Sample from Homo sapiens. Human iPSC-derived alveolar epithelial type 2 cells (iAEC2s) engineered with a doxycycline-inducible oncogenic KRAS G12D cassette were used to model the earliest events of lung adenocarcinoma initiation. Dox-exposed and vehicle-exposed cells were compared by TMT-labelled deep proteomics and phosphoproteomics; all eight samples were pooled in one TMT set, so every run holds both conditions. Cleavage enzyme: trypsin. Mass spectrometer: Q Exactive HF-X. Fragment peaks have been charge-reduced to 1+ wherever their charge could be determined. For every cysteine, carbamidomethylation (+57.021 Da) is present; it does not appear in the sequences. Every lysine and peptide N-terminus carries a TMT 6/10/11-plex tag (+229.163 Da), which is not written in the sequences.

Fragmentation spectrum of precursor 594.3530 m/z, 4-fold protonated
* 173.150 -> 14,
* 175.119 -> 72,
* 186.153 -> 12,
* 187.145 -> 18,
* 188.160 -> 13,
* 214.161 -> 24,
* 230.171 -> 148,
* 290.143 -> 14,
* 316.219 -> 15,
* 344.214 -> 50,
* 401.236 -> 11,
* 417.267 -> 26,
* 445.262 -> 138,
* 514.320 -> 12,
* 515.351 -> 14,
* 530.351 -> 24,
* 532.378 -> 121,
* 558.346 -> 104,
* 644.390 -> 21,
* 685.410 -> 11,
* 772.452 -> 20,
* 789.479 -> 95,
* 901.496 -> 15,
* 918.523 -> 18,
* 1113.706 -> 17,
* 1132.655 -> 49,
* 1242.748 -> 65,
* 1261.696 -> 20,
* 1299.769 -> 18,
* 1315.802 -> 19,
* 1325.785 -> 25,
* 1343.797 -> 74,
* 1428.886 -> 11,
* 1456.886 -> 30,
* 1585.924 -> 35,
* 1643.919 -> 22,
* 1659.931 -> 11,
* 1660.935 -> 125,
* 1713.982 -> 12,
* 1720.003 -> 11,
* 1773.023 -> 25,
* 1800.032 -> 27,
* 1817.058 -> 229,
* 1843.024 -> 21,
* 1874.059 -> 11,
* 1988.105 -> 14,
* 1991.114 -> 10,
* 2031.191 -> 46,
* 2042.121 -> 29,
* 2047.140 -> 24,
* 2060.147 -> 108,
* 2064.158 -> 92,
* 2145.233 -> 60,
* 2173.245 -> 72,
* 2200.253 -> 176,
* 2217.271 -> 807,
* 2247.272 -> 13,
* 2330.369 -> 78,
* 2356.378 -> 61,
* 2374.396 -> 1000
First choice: NTLPTKETIEQEKR, 99%
Chemical formula: C95[13C]12H183N24[15N]3O32
Precursor mass error: -0.3 ppm
Bond coverage: 12 of 13
Annotated peaks:
175.119 y1
532.378 y2
789.479 y4
918.523 y5
1132.655 y7
1261.696 y8
1720.003 y10
1817.058 y11
2031.191 y13
344.214 b1
445.262 b2
558.346 b3
1113.706 b6
1242.748 b7
1343.797 b8
1456.886 b9
1585.924 b10
1713.982 b11
1843.024 b12
515.351 y2-NH3
644.390 y3-NH3
772.452 y4-NH3
901.496 y5-NH3
1800.032 y11-NH3
1325.785 b8-H2O
316.219 a1
417.267 a2
530.351 a3
1315.802 a8
1428.886 a9
2374.396 parent
685.410 int(PTKE)
230.171 intact tag